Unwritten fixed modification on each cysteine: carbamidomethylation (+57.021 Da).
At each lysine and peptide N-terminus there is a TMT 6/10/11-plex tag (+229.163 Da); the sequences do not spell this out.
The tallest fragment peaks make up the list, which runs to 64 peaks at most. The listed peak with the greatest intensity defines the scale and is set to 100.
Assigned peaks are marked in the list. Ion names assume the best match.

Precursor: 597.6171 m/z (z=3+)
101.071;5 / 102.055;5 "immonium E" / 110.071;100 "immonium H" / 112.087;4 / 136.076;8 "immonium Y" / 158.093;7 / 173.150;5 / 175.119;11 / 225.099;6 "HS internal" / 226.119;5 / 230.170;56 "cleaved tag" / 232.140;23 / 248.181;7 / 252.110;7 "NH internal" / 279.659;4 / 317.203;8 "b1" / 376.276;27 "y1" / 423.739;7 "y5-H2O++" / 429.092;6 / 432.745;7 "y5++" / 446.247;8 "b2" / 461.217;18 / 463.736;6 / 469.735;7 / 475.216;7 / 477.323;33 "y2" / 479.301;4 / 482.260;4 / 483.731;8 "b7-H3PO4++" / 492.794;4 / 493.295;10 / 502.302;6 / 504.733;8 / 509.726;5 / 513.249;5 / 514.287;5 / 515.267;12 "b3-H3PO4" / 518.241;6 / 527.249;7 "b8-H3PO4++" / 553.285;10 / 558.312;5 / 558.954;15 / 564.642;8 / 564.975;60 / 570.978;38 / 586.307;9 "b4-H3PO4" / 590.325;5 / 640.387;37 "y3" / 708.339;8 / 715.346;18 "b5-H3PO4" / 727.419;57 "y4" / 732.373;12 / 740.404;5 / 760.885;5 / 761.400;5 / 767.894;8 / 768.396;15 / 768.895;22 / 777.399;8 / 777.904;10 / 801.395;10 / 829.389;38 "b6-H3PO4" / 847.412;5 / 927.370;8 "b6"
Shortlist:
1. SES(ph)AENHSYTK: 99%
Molecular formula: C67[13C]8H118N17[15N]2O29P
Error: +0.3 ppm
Explained intensity: 52%
Measured neutral mass: 1789.829 Da

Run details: Sample origin: Rattus norvegicus. Conditions of this sample: strain: INS-1E; material: cell lysate; medium: Krebs-Ringer bicarbonate HEPES buffer; extract: TiO2 phosphopeptide-enriched; multiplexed conditions: high glucose 16.7 mM and low glucose 2.5 mM at 5, 30 and 60 min. The sample was digested using trypsin. Which instrument? LTQ Orbitrap Elite.